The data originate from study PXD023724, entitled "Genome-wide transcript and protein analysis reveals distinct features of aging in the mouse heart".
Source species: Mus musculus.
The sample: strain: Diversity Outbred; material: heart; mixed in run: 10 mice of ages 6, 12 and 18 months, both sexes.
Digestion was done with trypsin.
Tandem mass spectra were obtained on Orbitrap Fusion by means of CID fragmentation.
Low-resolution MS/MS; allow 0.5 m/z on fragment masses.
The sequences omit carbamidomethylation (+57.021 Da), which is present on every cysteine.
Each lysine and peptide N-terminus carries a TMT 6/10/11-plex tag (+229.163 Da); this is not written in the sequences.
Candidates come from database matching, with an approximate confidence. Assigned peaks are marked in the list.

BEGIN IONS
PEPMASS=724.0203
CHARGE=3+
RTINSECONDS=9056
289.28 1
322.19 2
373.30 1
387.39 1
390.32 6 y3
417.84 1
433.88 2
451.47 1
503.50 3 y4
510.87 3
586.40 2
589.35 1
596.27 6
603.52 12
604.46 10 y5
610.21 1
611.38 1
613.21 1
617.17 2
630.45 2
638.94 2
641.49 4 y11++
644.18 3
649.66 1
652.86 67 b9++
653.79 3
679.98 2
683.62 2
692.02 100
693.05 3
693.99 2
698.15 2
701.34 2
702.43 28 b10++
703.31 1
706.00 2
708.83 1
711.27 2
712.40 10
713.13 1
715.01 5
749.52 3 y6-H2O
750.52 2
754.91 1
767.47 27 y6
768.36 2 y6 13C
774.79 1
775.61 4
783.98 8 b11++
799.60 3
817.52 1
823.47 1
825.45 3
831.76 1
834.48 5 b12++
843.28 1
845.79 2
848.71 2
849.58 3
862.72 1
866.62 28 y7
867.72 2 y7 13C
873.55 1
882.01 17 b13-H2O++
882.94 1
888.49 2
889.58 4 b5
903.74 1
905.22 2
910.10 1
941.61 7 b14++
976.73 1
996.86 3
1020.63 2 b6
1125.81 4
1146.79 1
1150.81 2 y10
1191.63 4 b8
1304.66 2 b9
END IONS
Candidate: DEDWNMGNIVYTLTNR (very strong)
Mods: only the fixed ones; Elemental formula: C91[13C]4H145N24[15N]O31S; Intensity explained: 50%; Bonds covered: 9 of 15; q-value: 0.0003; Measured neutral mass: 2169.039 Da; Residues whose order the peaks leave open: D1-N5, G7-N8, N15-R16